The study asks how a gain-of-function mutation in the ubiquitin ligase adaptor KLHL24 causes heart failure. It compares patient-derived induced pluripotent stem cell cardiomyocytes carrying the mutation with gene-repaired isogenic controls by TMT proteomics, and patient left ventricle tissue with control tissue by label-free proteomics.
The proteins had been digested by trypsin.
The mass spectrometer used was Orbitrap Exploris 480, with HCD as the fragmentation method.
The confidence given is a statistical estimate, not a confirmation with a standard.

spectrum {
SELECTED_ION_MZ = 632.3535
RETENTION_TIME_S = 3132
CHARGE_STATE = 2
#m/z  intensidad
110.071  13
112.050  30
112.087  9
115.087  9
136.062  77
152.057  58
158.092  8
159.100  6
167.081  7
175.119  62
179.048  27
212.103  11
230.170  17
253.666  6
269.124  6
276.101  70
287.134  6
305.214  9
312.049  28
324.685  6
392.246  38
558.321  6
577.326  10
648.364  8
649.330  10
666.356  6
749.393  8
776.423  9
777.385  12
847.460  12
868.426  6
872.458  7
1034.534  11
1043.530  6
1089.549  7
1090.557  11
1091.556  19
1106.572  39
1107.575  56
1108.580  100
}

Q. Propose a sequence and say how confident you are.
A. [TMTpro]-SGQAAGALER
Confidence: 0.99

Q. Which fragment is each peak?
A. y1 at 175.119, y9 at 872.458, b1 at 392.246, b3 at 577.326, b4 at 648.364, b6 at 776.423, b7 at 847.460, y1-NH3 at 158.092, y2-NH3 at 287.134, immonium R-NH3 at 112.087, cleaved tag at 305.214

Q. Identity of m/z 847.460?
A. The peak at m/z 847.460 is the ion b7, which here means the first 7 residues (SGQAAGA), charge 1+.

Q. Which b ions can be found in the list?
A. b1, b3, b4, b6 and b7.

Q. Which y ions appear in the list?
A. y1 and y9.